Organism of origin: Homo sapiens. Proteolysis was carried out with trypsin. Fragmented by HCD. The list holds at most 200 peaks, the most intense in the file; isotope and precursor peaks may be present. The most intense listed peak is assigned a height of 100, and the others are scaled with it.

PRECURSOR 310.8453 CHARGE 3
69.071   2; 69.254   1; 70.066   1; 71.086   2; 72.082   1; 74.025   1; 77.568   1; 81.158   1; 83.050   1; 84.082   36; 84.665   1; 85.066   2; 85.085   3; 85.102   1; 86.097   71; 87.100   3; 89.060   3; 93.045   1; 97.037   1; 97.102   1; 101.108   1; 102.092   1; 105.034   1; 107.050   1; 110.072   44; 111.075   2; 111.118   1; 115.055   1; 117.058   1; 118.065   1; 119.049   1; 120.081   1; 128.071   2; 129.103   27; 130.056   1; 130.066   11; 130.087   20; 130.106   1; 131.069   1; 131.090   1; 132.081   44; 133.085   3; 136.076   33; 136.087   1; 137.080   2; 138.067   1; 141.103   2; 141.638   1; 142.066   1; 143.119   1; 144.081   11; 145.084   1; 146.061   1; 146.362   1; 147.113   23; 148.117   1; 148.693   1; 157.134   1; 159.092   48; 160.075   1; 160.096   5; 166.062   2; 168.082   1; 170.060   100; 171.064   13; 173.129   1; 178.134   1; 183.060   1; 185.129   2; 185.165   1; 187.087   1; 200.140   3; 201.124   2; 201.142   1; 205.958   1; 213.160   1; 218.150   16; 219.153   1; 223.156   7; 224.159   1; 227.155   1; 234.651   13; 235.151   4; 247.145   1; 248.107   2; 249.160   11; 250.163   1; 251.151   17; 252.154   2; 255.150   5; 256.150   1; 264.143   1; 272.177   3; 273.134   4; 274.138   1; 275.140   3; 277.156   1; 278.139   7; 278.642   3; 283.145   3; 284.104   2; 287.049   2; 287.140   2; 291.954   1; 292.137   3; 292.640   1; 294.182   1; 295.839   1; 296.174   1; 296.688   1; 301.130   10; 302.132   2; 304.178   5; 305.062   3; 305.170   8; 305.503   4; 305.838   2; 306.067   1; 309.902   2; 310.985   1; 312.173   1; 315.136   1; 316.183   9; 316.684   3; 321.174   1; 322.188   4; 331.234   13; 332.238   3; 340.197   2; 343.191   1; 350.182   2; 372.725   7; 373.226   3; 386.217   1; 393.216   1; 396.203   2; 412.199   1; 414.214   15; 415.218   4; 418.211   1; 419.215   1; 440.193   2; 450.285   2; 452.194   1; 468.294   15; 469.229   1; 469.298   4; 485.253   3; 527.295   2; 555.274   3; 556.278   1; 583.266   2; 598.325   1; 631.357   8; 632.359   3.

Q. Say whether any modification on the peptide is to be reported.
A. No modification to report.

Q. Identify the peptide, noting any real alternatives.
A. WLYHLAK
Chance of being right: 99%

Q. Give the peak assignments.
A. y1 = 147.113, y2 = 218.150, y3 = 331.234, y4 = 468.294, y4(2+) = 234.651, y5 = 631.357, y5(2+) = 316.183, y6(2+) = 372.725, y1-H2O = 129.103, y1-NH3 = 130.087, y2-H2O = 200.140, y2-NH3 = 201.124, y4-H2O = 450.285, a2 = 272.177, precursor-NH3(3+) = 305.170, int LA-CO = 157.134, int LA = 185.129, int HL-CO = 223.156, int LY-CO = 249.160, int HL = 251.151, int YH-CO = 273.134, int LY = 277.156, int YH = 301.130, int HLA = 322.188, int LYH = 414.214, int YHLA = 485.253, int LYHL = 527.295, imm K-NH3 = 84.082, imm L/I = 86.097, imm K = 101.108, imm H = 110.072, imm Y = 136.076, imm W = 159.092, imm K-NH3 M+1 = 85.085, imm L/I M+1 = 87.100, imm H M+1 = 111.075, y1-NH3 M+1 = 131.090, imm Y M+1 = 137.080, y1 M+1 = 148.117, imm W M+1 = 160.096, y2-H2O M+1 = 201.142, y2 M+1 = 219.153, int HL-CO M+1 = 224.159, y4(2+) M+1 = 235.151, int LY-CO M+1 = 250.163, int HL M+1 = 252.154, int YH-CO M+1 = 274.138, int YH M+1 = 302.132, precursor-NH3(3+) M+1 = 305.503, precursor-NH3(3+) M+2 = 305.838, y5(2+) M+1 = 316.684, y3 M+1 = 332.238, y6(2+) M+1 = 373.226, int LYH M+1 = 415.218, y4 M+1 = 469.298, y5 M+1 = 632.359

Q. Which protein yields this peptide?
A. Midasin (MDN1, Q9NU22), residues 2538 to 2544.

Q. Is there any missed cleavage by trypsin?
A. No missed cleavages.

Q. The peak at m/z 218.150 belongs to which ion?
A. The signal at m/z 218.150 is annotated y2: the last 2 residues (AK), charge 1+.